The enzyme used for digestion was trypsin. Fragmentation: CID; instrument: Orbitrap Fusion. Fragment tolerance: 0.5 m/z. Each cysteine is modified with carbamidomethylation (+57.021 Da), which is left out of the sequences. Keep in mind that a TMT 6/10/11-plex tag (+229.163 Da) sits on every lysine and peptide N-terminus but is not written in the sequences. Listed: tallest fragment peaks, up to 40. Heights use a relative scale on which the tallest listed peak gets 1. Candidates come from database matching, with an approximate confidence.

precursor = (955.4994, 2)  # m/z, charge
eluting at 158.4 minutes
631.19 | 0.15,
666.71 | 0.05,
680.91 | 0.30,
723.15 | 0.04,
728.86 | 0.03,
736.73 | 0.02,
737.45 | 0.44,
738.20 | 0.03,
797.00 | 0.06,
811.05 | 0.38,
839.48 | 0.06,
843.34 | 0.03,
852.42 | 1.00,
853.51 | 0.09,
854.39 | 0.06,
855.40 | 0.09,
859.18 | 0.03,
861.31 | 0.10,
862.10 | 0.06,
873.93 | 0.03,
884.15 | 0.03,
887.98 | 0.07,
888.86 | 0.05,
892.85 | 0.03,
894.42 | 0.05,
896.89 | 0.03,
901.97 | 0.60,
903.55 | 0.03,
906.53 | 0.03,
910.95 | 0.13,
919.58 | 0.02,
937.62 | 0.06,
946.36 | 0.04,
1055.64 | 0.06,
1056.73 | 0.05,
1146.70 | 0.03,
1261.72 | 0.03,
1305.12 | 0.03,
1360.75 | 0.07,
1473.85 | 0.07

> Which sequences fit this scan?
- LFEFNEHDVLFTVA: 99%

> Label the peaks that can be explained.
b7 1146.70, b8 1261.72, b9 1360.75, b9 2+ 680.91, b10 1473.85, b10 2+ 737.45, b11 2+ 811.05, b12 2+ 861.31, b13 2+ 910.95, b8 2+ or y6-H2O 631.19, a5 or b12-H2O 2+ 852.42, y8 or b13-H2O 2+ 901.97

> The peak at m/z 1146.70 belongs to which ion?
m/z 1146.70 is identified as b7, representing the first 7 residues (LFEFNEH), charge 1+.

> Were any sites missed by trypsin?
Zero.

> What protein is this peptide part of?
Trehalase (PAPYR_6111, A0ABQ8UFV5), residues 942 to 955.